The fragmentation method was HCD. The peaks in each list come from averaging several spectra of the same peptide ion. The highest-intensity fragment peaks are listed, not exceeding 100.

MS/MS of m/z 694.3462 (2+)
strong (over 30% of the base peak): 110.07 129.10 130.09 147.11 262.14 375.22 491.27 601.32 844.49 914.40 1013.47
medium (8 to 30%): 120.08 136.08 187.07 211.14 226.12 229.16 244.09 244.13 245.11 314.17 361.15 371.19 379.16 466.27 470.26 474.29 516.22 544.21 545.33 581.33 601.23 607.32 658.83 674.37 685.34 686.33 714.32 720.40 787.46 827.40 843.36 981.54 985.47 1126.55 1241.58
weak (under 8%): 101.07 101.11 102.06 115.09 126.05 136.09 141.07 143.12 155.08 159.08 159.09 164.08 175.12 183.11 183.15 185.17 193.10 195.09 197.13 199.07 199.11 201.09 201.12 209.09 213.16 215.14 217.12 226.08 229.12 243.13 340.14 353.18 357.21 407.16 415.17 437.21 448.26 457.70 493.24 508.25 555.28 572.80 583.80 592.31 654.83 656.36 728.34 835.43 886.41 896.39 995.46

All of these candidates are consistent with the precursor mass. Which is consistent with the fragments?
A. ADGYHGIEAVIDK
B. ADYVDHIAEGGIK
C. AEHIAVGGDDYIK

A. Counting the matched b and y ions gives 24 for A, 6 for B and 4 for C.

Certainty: confident, 99%
Annotated peaks: {"101.11": "imm K", "102.06": "imm E", "110.07": "imm H", "129.10": "y1-H2O", "130.09": "y1-NH3", "136.08": "imm Y", "147.11": "y1", "159.08": "a2", "185.17": "internal VI-CO", "187.07": "b2", "195.09": "internal HG", "201.09": "internal EA", "201.12": "internal ID-CO", "213.16": "internal VI", "215.14": "internal IE-CO", "226.08": "b3-H2O", "229.12": "internal ID", "243.13": "internal IE", "244.09": "b3", "244.13": "y2-H2O", "245.11": "y2-NH3", "262.14": "y2", "314.17": "internal IEA", "357.21": "y3-H2O", "371.19": "internal GIEA", "375.22": "y3", "379.16": "a4", "407.16": "b4", "415.17": "internal GYHG", "437.21": "internal HGIE", "457.70": "b9++", "474.29": "y4", "491.27": "y9++", "516.22": "a5", "544.21": "b5", "545.33": "y5", "572.80": "y10++", "592.31": "y11-H2O++", "601.32": "y11++", "656.36": "y6-H2O", "658.83": "y12++", "674.37": "y6", "685.34": "precursor-H2O++", "686.33": "a7", "714.32": "b7", "787.46": "y7", "843.36": "b8", "844.49": "y8", "886.41": "a9", "896.39": "b9-H2O", "914.40": "b9", "981.54": "y9", "985.47": "a10", "995.46": "b10-H2O", "1013.47": "b10", "1126.55": "b11", "1241.58": "b12"}